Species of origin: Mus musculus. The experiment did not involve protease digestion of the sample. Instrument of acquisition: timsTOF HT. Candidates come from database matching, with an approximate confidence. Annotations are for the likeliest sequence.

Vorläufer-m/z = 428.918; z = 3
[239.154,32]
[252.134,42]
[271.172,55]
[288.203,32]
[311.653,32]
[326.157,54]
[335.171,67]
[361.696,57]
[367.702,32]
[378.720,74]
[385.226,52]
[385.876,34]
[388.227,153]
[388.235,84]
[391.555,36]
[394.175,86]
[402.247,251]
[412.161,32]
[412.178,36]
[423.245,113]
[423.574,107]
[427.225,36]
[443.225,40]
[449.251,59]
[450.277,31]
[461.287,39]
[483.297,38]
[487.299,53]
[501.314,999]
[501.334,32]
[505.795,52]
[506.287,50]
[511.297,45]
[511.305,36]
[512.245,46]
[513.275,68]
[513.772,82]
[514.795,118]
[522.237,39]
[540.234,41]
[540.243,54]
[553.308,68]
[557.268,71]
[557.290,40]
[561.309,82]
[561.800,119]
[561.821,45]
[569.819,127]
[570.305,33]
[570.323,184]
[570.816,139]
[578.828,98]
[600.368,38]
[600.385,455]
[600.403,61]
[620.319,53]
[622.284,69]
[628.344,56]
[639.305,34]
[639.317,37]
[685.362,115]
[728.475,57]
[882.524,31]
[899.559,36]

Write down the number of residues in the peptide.
11 residues long.

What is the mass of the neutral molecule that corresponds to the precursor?
It is 1283.732 Da, since (m/z − 1.00728) × 3 gives that value.

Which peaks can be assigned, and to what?
* 288.203 = y2
* 402.247 = y3
* 501.314 = y4
* 600.385 = y5
* 728.475 = y6
* 450.277 = y8²⁺
* 514.795 = y9²⁺
* 578.828 = y10²⁺
* 443.225 = b4
* 557.268 = b5
* 685.362 = b6
* 271.172 = y2-NH3
* 385.226 = y3-NH3
* 882.524 = y8-NH3
* 505.795 = y9-H2O²⁺
* 506.287 = y9-NH3²⁺
* 569.819 = y10-H2O²⁺
* 570.305 = y10-NH3²⁺
* 239.154 = b2-H2O
* 540.243 = b5-NH3
* 423.245 = prec-NH3³⁺

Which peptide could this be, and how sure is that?
1) KQEGNKVVNRL (confidence 99%)